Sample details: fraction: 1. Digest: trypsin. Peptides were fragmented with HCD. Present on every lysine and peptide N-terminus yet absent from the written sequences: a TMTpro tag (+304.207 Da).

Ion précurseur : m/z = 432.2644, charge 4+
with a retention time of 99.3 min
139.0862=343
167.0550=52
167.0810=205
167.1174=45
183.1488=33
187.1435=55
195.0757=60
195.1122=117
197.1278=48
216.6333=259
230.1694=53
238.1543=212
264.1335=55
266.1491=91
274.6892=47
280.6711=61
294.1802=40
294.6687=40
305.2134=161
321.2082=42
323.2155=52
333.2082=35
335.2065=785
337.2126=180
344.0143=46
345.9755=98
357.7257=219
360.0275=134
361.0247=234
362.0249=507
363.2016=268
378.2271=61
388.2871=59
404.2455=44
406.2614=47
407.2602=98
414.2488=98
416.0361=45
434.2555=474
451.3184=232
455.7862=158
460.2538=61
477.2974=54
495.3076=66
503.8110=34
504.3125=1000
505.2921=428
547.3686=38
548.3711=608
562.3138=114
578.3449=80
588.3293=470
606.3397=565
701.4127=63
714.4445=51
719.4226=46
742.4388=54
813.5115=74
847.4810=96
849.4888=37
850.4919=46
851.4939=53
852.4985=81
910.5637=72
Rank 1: EATLPPVS[-18.0106]PPK
Reliability: 0.90
Close rivals: none close
Modifications: dehydration on S8; Intensity explained: 63%; Order not shown by the fragments: none
Identified fragments: y7^2+ (504.3125), y2 (548.3711), b3 (606.3397), b1 (434.2555), b3-H2O (588.3293), b2 (505.2921), internal-S[-18.0106]P-CO (139.0862), internal-PPVS[-18.0106] (363.2016), y1 (451.3184), y4^2+ (357.7257), internal-S[-18.0106]P (167.0810), cleaved tag (305.2134), y6^2+ (455.7862), internal-PP (195.1122), y5^2+ (407.2602), internal-PVS[-18.0106] (266.1491), a3 (578.3449), y5 (813.5115), y6 (910.5637), y7-H2O^2+ (495.3076), b4-H2O (701.4127), internal-PPVS[-18.0106]P (460.2538), internal-S[-18.0106]PP (264.1335), a2 (477.2974), y3^2+ (323.2155), y4 (714.4445), internal-PV (197.1278), a1 (406.2614), y2^2+ (274.6892), b4 (719.4226), internal-PP-CO (167.1174), internal-PPV (294.1802)